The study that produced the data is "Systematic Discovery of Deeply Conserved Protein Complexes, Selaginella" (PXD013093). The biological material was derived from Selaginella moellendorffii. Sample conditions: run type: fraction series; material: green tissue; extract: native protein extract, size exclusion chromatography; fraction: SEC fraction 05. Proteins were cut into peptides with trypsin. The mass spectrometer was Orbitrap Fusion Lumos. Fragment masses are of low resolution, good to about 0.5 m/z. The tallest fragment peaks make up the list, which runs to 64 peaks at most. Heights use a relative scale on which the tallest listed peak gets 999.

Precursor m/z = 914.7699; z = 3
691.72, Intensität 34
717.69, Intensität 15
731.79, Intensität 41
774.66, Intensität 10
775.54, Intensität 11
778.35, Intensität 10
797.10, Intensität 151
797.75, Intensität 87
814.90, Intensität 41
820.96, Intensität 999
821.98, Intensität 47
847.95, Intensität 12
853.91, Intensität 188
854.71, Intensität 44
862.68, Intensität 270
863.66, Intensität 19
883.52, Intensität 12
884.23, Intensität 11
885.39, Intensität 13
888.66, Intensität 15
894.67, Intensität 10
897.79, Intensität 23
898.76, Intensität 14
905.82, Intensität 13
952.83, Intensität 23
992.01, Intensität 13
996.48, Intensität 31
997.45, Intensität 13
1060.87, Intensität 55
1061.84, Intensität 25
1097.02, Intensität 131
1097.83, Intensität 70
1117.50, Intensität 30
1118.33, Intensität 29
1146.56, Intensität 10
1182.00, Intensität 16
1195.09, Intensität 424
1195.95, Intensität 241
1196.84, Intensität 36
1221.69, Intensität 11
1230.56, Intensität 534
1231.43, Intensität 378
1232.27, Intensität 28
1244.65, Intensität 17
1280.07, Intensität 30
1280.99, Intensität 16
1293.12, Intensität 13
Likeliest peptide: LAVPEIESGALDSMHATDATVDDTQR
Est. probability: 0.90
Modifications: none | Elemental formula: C113H184N32O45S | Theoretical neutral mass: 2741.2814 Da | Precursor error: +2.4 ppm | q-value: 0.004 | Precursor neutral mass: 2741.288 Da